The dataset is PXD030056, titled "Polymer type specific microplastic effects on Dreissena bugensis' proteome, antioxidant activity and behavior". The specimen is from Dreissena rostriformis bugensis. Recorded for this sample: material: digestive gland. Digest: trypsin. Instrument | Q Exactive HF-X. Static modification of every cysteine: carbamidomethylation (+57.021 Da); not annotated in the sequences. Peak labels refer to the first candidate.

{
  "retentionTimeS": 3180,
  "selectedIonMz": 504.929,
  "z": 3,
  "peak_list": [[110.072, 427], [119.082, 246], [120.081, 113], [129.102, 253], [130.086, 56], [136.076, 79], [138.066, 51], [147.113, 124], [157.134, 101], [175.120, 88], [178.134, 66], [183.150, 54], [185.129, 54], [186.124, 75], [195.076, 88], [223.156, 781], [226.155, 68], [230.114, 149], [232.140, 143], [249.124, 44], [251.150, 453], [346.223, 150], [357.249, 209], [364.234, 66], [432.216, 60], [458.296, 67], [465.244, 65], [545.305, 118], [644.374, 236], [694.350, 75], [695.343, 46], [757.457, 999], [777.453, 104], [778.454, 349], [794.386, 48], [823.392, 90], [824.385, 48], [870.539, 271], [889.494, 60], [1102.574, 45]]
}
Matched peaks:
  147.113 y1 +K
  226.155 b2 +KP
  129.102 y1-H2O
  130.086 y1-NH3
  694.350 b7-H2O
  695.343 b7-NH3
  120.081 immonium F
  136.076 immonium Y
Top candidate: KPSGNLDKYFTDK, 60%
Neutral mass: 1511.765 Da
Looks chimeric with: HIIVLAEGR, 2+, precursor 504.30. Ions: y1 175.120, y2 232.140, b2 251.150, b3 364.234, y5 545.305, y6 644.374, y7 757.457, y8 870.539